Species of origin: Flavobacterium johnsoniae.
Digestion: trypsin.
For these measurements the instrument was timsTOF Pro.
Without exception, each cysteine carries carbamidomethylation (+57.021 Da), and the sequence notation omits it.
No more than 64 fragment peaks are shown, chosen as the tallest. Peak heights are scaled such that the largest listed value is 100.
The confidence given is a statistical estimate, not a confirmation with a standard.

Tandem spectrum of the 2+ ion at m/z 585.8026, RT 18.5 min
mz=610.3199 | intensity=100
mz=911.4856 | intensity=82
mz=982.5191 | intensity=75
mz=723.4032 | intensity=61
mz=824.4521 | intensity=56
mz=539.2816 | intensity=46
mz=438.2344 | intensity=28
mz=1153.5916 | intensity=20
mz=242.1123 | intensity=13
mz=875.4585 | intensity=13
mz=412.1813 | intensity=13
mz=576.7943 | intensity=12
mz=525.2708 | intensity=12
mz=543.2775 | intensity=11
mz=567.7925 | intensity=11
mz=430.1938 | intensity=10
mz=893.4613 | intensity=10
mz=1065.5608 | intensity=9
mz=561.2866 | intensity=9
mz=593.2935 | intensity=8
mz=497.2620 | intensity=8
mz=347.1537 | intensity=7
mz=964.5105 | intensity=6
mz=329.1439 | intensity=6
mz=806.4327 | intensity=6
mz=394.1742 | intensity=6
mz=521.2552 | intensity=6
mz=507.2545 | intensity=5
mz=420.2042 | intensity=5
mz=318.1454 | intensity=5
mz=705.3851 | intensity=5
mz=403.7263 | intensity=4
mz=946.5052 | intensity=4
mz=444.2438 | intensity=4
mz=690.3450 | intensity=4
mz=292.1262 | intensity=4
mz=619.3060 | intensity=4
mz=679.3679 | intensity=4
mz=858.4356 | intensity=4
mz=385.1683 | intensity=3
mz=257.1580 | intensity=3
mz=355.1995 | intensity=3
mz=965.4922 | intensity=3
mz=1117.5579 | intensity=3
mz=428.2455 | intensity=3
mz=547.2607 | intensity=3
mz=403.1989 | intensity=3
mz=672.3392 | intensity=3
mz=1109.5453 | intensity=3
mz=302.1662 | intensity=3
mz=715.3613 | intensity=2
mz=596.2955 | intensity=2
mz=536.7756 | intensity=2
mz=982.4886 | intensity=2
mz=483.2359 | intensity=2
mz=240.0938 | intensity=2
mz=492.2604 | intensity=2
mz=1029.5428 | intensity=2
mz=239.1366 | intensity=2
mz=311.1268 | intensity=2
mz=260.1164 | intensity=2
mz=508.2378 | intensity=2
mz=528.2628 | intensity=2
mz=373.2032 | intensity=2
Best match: STASTIATYQK
Estimated confidence: very high
Formula: C50H83N13O19 | Calculated mass: 1169.5928 Da | Mass error: -1.9 ppm | Intensity explained: 74% | Cleavages seen: 7 of 10 | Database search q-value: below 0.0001 | Source protein: TonB-dependent Receptor Plug Domain (SAMN05444388_10978, A0A1M5S0F2) | Position in protein: 325-335 | Organism: Flavobacterium johnsoniae | Observed mass: 1169.591 Da | Residues whose order the peaks leave open: S1-T2, Y9-K11
Marked peaks: 242.1123 (b3-H2O), 329.1439 (b4-H2O), 347.1537 (b4), 403.7263 (y7-H2O++), 430.1938 (b5-H2O), 438.2344 (y3), 539.2816 (y4), 543.2775 (b6-H2O), 561.2866 (b6), 576.7943 (parent-H2O++), 593.2935 (y5-NH3), 610.3199 (y5), 705.3851 (y6-H2O), 715.3613 (b8-H2O), 723.4032 (y6), 806.4327 (y7-H2O), 824.4521 (y7), 911.4856 (y8), 964.5105 (y9-H2O), 965.4922 (y9-NH3), 982.5191 (y9), 1065.5608 (y10-H2O)